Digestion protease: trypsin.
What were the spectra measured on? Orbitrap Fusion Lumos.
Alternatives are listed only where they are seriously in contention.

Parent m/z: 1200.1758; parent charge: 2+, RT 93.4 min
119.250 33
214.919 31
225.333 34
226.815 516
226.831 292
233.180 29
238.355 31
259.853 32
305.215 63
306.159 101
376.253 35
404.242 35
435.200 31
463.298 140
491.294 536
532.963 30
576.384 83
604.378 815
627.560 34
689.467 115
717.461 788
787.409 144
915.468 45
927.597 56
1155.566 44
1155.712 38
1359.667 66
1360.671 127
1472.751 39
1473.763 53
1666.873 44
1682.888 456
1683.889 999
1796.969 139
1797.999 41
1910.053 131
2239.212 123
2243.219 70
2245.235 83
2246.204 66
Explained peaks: 306.159 (y2+) | 435.200 (y3+) | 787.409 (y7+) | 915.468 (y8+) | 1359.667 (y12+) | 1472.751 (y13+) | 1682.888 (y15+) | 491.294 (b1+) | 604.378 (b2+) | 717.461 (b3+) | 927.597 (b5+) | 463.298 (a1+) | 576.384 (a2+) | 689.467 (a3+) | 305.215 (whole tag) | 1473.763 (y13+ iso1)
Suggested sequence: [+304.2071]-WLIPLLNTTQQPALAEMR
Conf.: 0.99
Also possible: none
Chemical formula: C103[13C]7H180N26[15N]2O29S | Error: +0.1 ppm | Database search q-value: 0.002 | Measured neutral mass: 2398.337 Da